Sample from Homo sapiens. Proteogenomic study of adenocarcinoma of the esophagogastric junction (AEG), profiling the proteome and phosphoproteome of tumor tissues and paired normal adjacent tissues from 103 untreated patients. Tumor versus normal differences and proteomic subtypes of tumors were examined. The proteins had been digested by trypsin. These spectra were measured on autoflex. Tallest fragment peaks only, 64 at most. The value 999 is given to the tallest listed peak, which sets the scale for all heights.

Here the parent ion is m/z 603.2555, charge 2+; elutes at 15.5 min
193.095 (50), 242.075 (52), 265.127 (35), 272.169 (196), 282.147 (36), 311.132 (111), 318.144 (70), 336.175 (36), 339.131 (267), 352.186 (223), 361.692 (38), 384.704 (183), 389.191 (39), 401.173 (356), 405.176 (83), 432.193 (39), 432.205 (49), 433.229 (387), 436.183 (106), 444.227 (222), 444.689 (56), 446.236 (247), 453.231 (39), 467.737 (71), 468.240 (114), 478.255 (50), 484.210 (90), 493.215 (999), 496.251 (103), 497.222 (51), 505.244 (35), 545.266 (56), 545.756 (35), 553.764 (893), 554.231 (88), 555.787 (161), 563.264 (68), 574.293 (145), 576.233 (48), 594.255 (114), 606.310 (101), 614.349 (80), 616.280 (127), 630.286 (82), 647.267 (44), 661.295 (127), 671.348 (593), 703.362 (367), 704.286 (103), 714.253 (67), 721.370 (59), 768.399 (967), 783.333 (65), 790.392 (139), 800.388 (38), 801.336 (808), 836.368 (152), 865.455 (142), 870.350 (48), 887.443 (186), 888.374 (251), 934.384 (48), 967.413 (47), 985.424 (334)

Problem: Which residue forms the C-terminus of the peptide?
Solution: Residue: arginine (R).

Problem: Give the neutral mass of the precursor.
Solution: Using (m/z − 1.00728) × 2, the mass is 1204.496 Da.

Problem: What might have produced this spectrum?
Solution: GYPSPGAHS[Phospho]PR [99%]

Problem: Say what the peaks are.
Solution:
mz,ion
272.17,y2+ +PR
576.23,y4+ +HS[Phospho]
647.27,y5+ +A
704.29,y6+ +G
801.34,y7+ +P
401.17,y7++
888.37,y8+ +S
444.69,y8++
985.42,y9+ +P
493.22,y9++
318.14,b3+ +GYP
405.18,b4+ +S
630.29,b7+ +PGA
478.26,y4-H3PO4+
606.31,y6-H3PO4+
703.36,y7-H3PO4+
783.33,y7-H2O+
352.19,y7-H3PO4++
790.39,y8-H3PO4+
887.44,y9-H3PO4+
967.41,y9-H2O+
444.23,y9-H3PO4++
836.37,b9-H3PO4+
193.10,a2+
594.26,p-H2O++
282.15,PSP internal

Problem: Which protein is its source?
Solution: Tensin-2 (TNS2, Q63HR2), residues 817 to 827.

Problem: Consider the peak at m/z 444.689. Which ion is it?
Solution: Assignment for m/z 444.689: y8++, i.e. the last 8 residues (SPGAHSPR), charge 2+.

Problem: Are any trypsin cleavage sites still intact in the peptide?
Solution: No missed sites.